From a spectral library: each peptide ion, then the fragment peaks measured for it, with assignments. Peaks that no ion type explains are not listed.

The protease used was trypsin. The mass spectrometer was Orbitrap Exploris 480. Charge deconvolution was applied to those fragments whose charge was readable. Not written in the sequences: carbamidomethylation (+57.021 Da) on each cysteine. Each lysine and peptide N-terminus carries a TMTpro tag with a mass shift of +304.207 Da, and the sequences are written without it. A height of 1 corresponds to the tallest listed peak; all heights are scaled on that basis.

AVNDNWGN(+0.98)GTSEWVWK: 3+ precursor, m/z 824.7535
637.397,1.000 y2
159.091,0.704 W immonium
818.430,0.500 b5
451.319,0.449 y1
736.466,0.310 y3
1004.508,0.293 b6
704.388,0.238 b4
1061.529,0.182 b7
376.250,0.157 b1
475.318,0.148 b2
976.513,0.113 a6
922.544,0.111 y4
589.361,0.088 b3
1044.505,0.085 b7-NH3
1550.697,0.059 b12
305.214,0.053 whole tag
1176.556,0.049 b8
620.371,0.043 y2-NH3
1233.578,0.041 b9
1317.604,0.041 b10-NH3
790.435,0.036 a5
217.081,0.029 int. SE
403.160,0.027 int. SEW
230.077,0.026 int. ND
1138.620,0.025 y6
199.071,0.024 int. SE-H2O
1159.530,0.024 b8-NH3
801.403,0.023 b5-NH3
1216.552,0.022 b9-NH3
316.128,0.021 int. EW
Certainty: firm